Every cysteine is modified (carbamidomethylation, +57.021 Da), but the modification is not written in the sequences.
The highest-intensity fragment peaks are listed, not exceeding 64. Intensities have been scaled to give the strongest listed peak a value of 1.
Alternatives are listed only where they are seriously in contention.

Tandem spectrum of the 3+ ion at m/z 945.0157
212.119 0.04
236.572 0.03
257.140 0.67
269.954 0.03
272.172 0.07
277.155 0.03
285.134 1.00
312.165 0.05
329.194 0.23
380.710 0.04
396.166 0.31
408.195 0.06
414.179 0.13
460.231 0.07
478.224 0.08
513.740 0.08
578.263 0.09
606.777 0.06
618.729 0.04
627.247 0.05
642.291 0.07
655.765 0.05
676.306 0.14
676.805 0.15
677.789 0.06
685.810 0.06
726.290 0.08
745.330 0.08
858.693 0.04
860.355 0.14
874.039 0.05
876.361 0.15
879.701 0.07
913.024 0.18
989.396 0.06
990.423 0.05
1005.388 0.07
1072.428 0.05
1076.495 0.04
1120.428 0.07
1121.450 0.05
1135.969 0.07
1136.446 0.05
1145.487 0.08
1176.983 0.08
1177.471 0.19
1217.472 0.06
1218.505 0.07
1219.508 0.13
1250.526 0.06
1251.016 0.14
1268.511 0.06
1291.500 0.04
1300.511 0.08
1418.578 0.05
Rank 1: HFESTGRAS(+79.97)AEGASM(+15.99)MEDS(+79.97)SEMGPR (weak) or HFES(+79.97)TGRASAEGASM(+15.99)MEDS(+79.97)SEMGPR (very weak) or HFEST(+79.97)GRASAEGASM(+15.99)MEDS(+79.97)SEMGPR (very weak)
The peaks do not settle the modification site.
Precursor neutral mass: 2832.025 Da
Assigned peaks (first sequence):
212.119 0.04 (n/a)
236.572 0.03 (n/a)
257.140 0.67 (a2)
269.954 0.03 (n/a)
272.172 0.07 (y2)
277.155 0.03 (n/a)
285.134 1.00 (b2)
312.165 0.05 (y3-NH3)
329.194 0.23 (y3)
380.710 0.04 (n/a)
396.166 0.31 (b3-H2O)
408.195 0.06 (b7²⁺)
414.179 0.13 (b3)
460.231 0.07 (y4)
478.224 0.08 (b9-H3PO4²⁺)
513.740 0.08 (b10-H3PO4²⁺)
578.263 0.09 (b11-H3PO4²⁺)
606.777 0.06 (b12-H3PO4²⁺)
618.729 0.04 (b11-NH3²⁺)
627.247 0.05 (b11²⁺)
642.291 0.07 (b13-H3PO4²⁺)
655.765 0.05 (b12²⁺)
676.306 0.14 (y6)
676.805 0.15 (n/a)
677.789 0.06 (n/a)
685.810 0.06 (b14-H3PO4²⁺)
726.290 0.08 (b14-NH3²⁺)
745.330 0.08 (y7-H3PO4)
858.693 0.04 (n/a)
860.355 0.14 (y8-H3PO4)
874.039 0.05 (n/a)
876.361 0.15 (n/a)
879.701 0.07 (n/a)
913.024 0.18 (n/a)
989.396 0.06 (y9-H3PO4)
990.423 0.05 (n/a)
1005.388 0.07 (n/a)
1072.428 0.05 (n/a)
1076.495 0.04 (n/a)
1120.428 0.07 (y10-H3PO4)
1121.450 0.05 (y10-H3PO4 isotope)
1135.969 0.07 (n/a)
1136.446 0.05 (n/a)
1145.487 0.08 (n/a)
1176.983 0.08 (n/a)
1177.471 0.19 (n/a)
1217.472 0.06 (n/a)
1218.505 0.07 (n/a)
1219.508 0.13 (n/a)
1250.526 0.06 (n/a)
1251.016 0.14 (n/a)
1268.511 0.06 (n/a)
1291.500 0.04 (n/a)
1300.511 0.08 (n/a)
1418.578 0.05 (n/a)

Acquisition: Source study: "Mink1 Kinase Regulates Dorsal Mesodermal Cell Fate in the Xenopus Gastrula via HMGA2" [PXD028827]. Organism of origin: Xenopus tropicalis. The sample: material: whole embryo lysate, soluble fraction; genotype: wild type; treatment: uninjected control; time: stage 10. Acquisition instrument: LTQ Orbitrap Elite.